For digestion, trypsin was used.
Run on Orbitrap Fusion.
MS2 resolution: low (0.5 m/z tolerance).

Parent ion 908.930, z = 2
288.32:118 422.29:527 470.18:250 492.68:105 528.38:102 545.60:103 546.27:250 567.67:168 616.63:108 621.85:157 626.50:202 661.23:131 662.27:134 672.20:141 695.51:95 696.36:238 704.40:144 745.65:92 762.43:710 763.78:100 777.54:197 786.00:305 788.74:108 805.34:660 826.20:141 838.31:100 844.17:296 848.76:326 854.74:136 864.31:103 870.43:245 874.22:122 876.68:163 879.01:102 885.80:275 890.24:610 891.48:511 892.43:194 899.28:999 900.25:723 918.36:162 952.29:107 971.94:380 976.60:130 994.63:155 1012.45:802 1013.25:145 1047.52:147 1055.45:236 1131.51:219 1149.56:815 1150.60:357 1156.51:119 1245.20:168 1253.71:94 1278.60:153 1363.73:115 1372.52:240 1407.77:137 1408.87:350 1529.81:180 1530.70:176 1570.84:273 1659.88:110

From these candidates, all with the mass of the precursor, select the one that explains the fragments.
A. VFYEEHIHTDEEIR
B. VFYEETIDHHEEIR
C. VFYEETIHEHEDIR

A, VFYEEHIHTDEEIR.

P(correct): 99%
Fragment assignments:
288.32 y2
546.27 y4
661.23 y5
762.43 y6
899.28 y7
1012.45 y8
1149.56 y9
1278.60 y10
1407.77 y11
704.40 y11^2
1570.84 y12
786.00 y12^2
805.34 b6
918.36 b7
1055.45 b8
1156.51 b9
1131.51 y9-H2O
695.51 y11-H2O^2
528.38 b8^2 or y4-H2O
1150.60 y9+i